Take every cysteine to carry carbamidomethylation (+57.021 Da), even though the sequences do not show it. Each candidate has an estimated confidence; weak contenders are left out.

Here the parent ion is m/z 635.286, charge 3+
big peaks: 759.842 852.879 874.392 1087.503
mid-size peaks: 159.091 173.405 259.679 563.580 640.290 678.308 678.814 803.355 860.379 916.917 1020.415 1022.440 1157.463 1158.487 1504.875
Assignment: AGAWYVVHCYSGYENK 0.90
Formula: C87H118N22O25S
Matched intensity: 46%
Backbone bonds with an ion: 7 of 15
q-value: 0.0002
Taxon: Ferrimicrobium acidiphilum
Neutral mass: 1902.836 Da
Fragment annotation:
  159.091 immonium W
  678.308 y(11)^2
  678.814 y(11)^2 isotope
  759.842 y(12)^2
  852.879 y(13)^2
  860.379 y(7)
  916.917 y(15)^2
  1020.415 y(8)
  1157.463 y(9)

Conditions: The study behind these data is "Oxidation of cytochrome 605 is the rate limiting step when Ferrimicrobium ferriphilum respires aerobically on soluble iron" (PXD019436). Taxonomy: Ferrimicrobium acidiphilum DSM 19497. Experimental condition: strain: DSM 19497; material: cells. Cleaved with trypsin. Acquisition: HCD on Orbitrap Fusion.